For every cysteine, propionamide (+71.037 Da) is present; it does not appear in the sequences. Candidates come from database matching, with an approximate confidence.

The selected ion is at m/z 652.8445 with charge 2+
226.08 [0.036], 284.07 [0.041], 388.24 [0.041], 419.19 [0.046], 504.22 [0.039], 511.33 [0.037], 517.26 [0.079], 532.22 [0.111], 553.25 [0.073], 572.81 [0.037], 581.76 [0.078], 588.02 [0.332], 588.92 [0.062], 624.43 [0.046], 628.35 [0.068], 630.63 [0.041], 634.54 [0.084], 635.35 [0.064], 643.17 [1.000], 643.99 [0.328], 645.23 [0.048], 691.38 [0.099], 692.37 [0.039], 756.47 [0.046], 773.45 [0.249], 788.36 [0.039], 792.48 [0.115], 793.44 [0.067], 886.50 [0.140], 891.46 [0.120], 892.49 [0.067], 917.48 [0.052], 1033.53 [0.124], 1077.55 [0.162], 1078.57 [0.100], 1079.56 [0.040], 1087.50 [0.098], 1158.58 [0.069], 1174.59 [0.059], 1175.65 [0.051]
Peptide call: AAEFIQQEGIAK - confident, 99%
Modifications: none | Chemical formula: C58H93N15O19 | Precursor mass error: -2.1 ppm | Share of listed intensity explained: 30% | Neutral mass: 1303.674 Da
Ions assigned: 773.45 -> y7, 886.50 -> y8, 1033.53 -> y9, 532.22 -> b5, 1087.50 -> b10, 517.26 -> y5, 581.76 -> y10^2, 1158.58 -> b11, 628.35 -> y6-NH3, 917.48 -> b8, 419.19 -> b4, 756.47 -> y7-NH3, 388.24 -> y4, 504.22 -> a5, 788.36 -> b7, 572.81 -> y10-H2O^2

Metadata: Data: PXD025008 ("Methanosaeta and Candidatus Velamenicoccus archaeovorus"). The sample: run type: fraction series; organism: Methanosaeta and Candidatus Velamenicoccus archaeovorus (enrichment culture); material: cells; medium: methanogenic medium with limonene as carbon source; fraction: gel slice 10. Enzymatic digestion was performed using trypsin. Spectra were recorded on LTQ Orbitrap Velos using CID fragmentation. Low-resolution MS/MS; allow 0.5 m/z on fragment masses.